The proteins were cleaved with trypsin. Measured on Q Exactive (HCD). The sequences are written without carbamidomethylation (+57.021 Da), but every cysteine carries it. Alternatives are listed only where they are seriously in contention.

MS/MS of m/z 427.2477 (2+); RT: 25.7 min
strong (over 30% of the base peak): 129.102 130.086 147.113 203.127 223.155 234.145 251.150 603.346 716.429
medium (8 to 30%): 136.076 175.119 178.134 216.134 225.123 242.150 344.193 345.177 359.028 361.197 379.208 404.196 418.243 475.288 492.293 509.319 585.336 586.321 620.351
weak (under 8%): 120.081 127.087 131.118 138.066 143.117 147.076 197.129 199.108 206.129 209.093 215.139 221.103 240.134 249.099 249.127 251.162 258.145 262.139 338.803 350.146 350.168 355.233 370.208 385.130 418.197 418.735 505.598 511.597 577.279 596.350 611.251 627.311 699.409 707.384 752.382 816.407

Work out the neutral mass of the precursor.
Mass (neutral) 852.481 Da, computed as (m/z − 1.00728) × 2.

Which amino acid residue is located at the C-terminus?
K, that is, lysine.

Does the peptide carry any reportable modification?
Negative.

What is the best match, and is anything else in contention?
  HLQLQSK: 99%

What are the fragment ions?
129.102  y1-H2O+
130.086  y1-NH3+
147.113  y1+
216.134  y2-H2O+
223.155  a2+
234.145  y2+
242.150  int. LQ
251.150  b2+
344.193  y3-H2O+
345.177  y3-NH3+
355.233  int. LQL
361.197  b3-H2O+
370.208  int. QLQ
379.208  b3+
418.243  precursor-H2O++
418.735  precursor-NH3++
475.288  y4+
492.293  b4+
585.336  y5-H2O+
586.321  y5-NH3+
603.346  y5+
620.351  b5+
699.409  y6-NH3+
707.384  b6+
716.429  y6+